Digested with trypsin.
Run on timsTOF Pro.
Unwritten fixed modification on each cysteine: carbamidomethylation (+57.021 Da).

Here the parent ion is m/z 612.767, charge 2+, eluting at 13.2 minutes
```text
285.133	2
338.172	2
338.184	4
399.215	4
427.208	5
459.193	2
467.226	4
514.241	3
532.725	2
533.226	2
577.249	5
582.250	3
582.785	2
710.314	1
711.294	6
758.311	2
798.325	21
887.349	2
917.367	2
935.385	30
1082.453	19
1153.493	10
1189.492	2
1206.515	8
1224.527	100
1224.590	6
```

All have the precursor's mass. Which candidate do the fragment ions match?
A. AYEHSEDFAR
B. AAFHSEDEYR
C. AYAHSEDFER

Pick B, AAFHSEDEYR. Matching the b and y ions to the spectrum gives 2 for A, 13 for B and 2 for C.

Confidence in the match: confident, 99%
Labelled peaks: 1224.527 (p), 935.385 (y7), 798.325 (y6), 1082.453 (y8), 1153.493 (y9), 711.294 (y5), 577.249 (y9^2), 427.208 (b4), 467.226 (y3), 399.215 (a4), 338.184 (y2), 514.241 (b5), 582.250 (y4), 533.226 (y8-18^2 isotope), 285.133 (internal FH), 459.193 (y7-18^2), 532.725 (y8-18^2), 887.349 (b8), 917.367 (y7-18), 758.311 (b7)